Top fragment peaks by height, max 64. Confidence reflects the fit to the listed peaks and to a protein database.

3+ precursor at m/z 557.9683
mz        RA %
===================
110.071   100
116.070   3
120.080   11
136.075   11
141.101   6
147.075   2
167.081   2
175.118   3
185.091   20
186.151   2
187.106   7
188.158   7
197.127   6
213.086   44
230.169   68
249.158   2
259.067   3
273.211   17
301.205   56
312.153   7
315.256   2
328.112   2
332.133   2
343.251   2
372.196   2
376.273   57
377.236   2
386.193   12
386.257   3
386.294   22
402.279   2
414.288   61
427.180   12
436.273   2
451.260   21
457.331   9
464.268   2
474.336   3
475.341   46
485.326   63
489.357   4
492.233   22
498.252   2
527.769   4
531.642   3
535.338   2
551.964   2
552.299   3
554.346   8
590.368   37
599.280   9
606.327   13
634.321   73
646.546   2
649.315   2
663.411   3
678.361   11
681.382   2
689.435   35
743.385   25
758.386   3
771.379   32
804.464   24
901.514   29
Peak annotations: y1 at 376.273, y2 at 475.341, y3 at 590.368, y4 at 689.435, y5 at 804.464, y6 at 901.514, y6++ at 451.260, b1 at 301.205, b2 at 414.288, b3 at 485.326, b4 at 634.321, b5 at 771.379, b5++ at 386.193, b7++ at 492.233, b9++ at 599.280, a1 at 273.211, a2 at 386.294, a3 at 457.331, a4 at 606.327, a5 at 743.385, p-H2O+++ at 551.964, int PD-CO at 185.091, int PD at 213.086, int PDV at 312.153, int PDVD at 427.180, immonium H at 110.071, tag ion at 230.169, p-H2O+++ iso1 at 552.299
Best candidate: (tmt)-ALAC(mmts)HPDVDVK(tmt)
Estimated probability: 99%
Elemental formula: C67[13C]8H124N16[15N]2O20S2
Monoisotopic mass: 1670.8890 Da
Error: -3.5 ppm
Share of listed intensity explained: 87%
Bonds covered: 10 of 10
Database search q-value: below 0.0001
Residues whose order the peaks leave open: none

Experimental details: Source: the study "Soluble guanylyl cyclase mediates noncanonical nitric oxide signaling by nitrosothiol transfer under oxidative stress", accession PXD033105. Organisms in this study: Mus musculus and Rattus norvegicus. Digestion of the proteins employed trypsin. Instrument | Q Exactive HF.